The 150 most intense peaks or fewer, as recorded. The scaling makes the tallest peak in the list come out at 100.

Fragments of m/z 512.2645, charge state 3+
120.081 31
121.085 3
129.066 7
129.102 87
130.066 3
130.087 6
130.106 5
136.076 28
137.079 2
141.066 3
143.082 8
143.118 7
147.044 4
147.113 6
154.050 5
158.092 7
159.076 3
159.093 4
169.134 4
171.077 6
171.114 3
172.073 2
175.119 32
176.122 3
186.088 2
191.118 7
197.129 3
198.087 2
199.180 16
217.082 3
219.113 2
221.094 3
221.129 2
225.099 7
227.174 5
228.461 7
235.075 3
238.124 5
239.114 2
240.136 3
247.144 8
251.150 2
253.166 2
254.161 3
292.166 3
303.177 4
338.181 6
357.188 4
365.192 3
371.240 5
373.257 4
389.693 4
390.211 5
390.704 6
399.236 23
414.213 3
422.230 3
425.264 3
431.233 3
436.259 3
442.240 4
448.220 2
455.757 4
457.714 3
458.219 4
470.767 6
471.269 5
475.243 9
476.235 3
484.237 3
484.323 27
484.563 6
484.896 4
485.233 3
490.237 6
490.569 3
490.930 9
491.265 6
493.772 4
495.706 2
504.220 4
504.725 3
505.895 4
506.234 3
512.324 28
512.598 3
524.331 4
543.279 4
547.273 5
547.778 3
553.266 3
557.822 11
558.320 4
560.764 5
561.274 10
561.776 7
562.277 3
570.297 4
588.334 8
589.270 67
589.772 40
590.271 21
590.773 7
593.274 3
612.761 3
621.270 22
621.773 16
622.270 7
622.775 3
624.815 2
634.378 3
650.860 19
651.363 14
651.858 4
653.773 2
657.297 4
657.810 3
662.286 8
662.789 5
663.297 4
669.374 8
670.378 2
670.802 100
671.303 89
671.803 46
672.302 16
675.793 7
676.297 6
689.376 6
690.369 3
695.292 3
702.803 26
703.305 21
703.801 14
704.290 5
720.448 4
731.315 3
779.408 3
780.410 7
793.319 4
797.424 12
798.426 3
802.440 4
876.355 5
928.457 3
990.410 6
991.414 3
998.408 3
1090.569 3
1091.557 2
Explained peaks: 158.092 [y1-NH3] | 159.093 [imm W] | 171.077 [b2-CH4SO] | 175.119 [y1] | 176.122 [y1 M+1] | 235.075 [b2] | 373.257 [y3] | 436.259 [y7²⁺] | 490.930 [prec-CH4SO³⁺] | 491.265 [prec-CH4SO³⁺ M+1] | 493.772 [y8²⁺] | 557.822 [y9²⁺] | 558.320 [y9²⁺ M+1] | 650.860 [y10²⁺] | 651.363 [y10²⁺ M+1] | 651.858 [y10²⁺ M+2]
Proposed sequence: SM(+15.99)WKDRNLDVVR (probable)
Formula: C65H107N21O20S | Precursor error: -0.3 ppm | Matched intensity: 10% | Backbone bonds with an ion: 6 of 11 | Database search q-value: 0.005 | From protein: RNA-binding protein 42 (RBM42, Q9BTD8) | Location: 457-468 | Organism: Homo sapiens | Precursor neutral mass: 1533.772 Da | Stretches of unproven order: S1-M2, R6-D9
Further peaks fit a co-eluting peptide: AFSHSSNLTLHYR/3 at m/z 511.59, with 219.113 [b2] | 338.181 [y2] | 475.243 [y3] | 689.376 [y5] | 731.315 [b7] | 1090.569 [y9]

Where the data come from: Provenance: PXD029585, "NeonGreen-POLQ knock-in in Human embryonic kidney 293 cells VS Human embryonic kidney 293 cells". The origin of the sample is Homo sapiens. The sample: strain: HEK-293T; material: nuclear extract; extract: mNeonGreen-Trap immunoprecipitation. Protease used: trypsin. The mass spectrometer used was Orbitrap Exploris 480, with HCD as the fragmentation method.